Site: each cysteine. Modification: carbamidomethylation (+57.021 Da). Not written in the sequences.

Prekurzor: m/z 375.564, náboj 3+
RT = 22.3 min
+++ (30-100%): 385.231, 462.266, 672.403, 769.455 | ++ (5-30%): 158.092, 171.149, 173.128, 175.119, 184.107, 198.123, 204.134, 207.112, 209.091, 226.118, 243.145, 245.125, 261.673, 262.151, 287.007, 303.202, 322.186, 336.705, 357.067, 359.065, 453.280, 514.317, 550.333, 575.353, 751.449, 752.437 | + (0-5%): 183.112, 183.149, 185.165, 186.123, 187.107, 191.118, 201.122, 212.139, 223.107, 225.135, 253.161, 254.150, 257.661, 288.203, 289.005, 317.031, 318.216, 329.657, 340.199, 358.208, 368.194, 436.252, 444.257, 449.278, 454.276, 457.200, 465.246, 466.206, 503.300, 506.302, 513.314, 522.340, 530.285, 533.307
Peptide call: INKPPLSLSR (99%)
Calculated monoisotopic mass: 1123.6713 Da
Share of listed intensity explained: 63%
Order not shown by the fragments: S7-L8
Annotation:
- 158.092: y1-17
- 173.128: LS-28 internal
- 175.119: y1
- 183.112: LS-18 internal
- 201.122: LS internal
- 243.145: NK internal
- 245.125: y2-17
- 262.151: y2
- 336.705: y6^2
- 340.199: NKP internal
- 358.208: y3-17
- 385.231: y7^2
- 436.252: b4-17
- 444.257: y4-18
- 449.278: y8^2
- 453.280: b4
- 462.266: y4
- 506.302: y9^2
- 522.340: a5
- 533.307: b5-17
- 550.333: b5
- 575.353: y5
- 672.403: y6
- 751.449: y7-18
- 752.437: y7-17
- 769.455: y7

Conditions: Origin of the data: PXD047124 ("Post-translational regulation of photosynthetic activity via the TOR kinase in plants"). The sample derives from Nicotiana benthamiana. Digested with trypsin. Spectra were acquired by HCD fragmentation; the instrument was Q Exactive.